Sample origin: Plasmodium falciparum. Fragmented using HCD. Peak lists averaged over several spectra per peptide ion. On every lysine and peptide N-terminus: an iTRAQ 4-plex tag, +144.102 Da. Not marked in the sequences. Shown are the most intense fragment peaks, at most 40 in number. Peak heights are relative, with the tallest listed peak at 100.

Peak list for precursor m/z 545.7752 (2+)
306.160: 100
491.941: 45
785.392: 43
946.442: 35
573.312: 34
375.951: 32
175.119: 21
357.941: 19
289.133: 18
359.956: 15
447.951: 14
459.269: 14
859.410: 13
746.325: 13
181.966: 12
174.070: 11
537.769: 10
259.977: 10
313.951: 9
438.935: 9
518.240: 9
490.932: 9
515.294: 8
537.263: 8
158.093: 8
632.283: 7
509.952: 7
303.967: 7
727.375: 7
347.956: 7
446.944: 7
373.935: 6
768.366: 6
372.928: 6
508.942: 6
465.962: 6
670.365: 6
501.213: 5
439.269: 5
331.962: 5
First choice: SINNPDMR (prob. 0.99)
Modifications: only the fixed ones
Chemical formula: C41[13C]3H75N14[15N]O15S
Intensity explained: 51%
Fragment annotation: 158.093 [y1-NH3] | 175.119 [y1] | 289.133 [y2-NH3] | 306.160 [y2] | 459.269 [b3] | 501.213 [y4-NH3] | 518.240 [y4] | 537.263 [parent-NH3++] | 537.769 [parent-NH3++ 13C] | 573.312 [b4] | 632.283 [y5] | 670.365 [b5] | 746.325 [y6] | 768.366 [b6-NH3] | 785.392 [b6] | 859.410 [y7]